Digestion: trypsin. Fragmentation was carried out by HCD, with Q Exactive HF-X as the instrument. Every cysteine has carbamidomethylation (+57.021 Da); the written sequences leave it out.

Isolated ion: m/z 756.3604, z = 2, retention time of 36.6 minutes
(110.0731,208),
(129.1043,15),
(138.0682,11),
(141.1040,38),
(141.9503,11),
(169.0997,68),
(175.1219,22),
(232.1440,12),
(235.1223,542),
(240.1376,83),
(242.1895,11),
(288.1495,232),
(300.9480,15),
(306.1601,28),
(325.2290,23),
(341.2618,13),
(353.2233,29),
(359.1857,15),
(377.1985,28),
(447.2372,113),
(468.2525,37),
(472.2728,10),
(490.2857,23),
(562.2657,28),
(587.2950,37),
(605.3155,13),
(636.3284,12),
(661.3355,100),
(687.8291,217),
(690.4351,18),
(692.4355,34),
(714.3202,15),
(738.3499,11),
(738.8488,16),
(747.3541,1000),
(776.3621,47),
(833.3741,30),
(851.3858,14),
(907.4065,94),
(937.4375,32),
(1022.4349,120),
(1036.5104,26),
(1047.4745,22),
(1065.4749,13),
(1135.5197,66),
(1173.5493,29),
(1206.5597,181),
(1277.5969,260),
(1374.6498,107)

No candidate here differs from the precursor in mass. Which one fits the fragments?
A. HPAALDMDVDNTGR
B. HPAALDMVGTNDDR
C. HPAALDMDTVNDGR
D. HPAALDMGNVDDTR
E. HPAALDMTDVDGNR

A (HPAALDMDVDNTGR).

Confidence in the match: very strong
Annotation: 747.35 is precursor-18^2, 235.12 is b2, 1277.60 is y12, 288.15 is b3-18, 687.83 is y13^2, 110.07 is imm H, 1206.56 is y11, 1022.43 is y9, 447.24 is y4, 1374.65 is y13, 661.34 is y6, 907.41 is y8, 240.14 is int PAA, 169.10 is int PA, 1135.52 is y10, 776.36 is y7, 141.10 is int PA-28, 468.25 is int PAALD, 833.37 is b8-18, 353.22 is int PAAL, 377.20 is b4, 562.27 is y5, 306.16 is b3, 490.29 is b5, 1047.47 is b10-18, 175.12 is y1, 359.19 is b4-18, 851.39 is b8, 605.32 is b6, 1065.47 is b10, 232.14 is y2, 472.27 is b5-18